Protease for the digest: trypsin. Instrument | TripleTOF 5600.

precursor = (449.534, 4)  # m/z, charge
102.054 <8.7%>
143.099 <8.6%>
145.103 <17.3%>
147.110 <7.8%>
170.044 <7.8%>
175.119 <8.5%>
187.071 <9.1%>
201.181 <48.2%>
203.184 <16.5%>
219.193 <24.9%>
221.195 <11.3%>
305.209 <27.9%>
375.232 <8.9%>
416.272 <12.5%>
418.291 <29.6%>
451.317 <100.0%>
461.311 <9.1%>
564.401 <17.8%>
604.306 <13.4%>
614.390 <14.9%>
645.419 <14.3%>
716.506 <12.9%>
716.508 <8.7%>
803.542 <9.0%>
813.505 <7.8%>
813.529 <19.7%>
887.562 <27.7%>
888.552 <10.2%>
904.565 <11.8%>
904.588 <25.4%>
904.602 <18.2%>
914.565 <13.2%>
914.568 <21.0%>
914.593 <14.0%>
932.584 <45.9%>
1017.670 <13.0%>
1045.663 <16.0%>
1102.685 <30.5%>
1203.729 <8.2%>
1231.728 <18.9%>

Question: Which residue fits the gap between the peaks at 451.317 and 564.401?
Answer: The interval measures 113.084 and matches leucine or isoleucine (L/I), residue mass 113.084.

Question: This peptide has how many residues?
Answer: Its length is 11 residues.

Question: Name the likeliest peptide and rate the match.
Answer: (+304.21)-RLGLSTLGELK(+304.21)
Probability: 99%

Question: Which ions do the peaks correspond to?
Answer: 451.317 = y1 | 564.401 = y2 | 461.311 = b1 | 416.272 = b5²⁺ | 932.584 = b6 | 1045.663 = b7 | 1102.685 = b8 | 1231.728 = b9 | 1203.729 = y9-H2O | 614.390 = b3-NH3 | 813.529 = b5-H2O | 914.568 = b6-H2O | 904.588 = a6 | 1017.670 = a7 | 187.071 = internal-GE | 102.054 = imm(E) | 305.209 = cleaved tag

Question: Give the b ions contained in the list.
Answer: b1, b5, b6, b7, b8 and b9.

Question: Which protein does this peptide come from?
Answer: Tumor protein D54 (Tpd52l2, Q9CYZ2), residues 80 to 90.

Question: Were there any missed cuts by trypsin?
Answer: The enzyme failed to cut after R1, giving a count of 1.

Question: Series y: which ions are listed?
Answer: y1 and y2.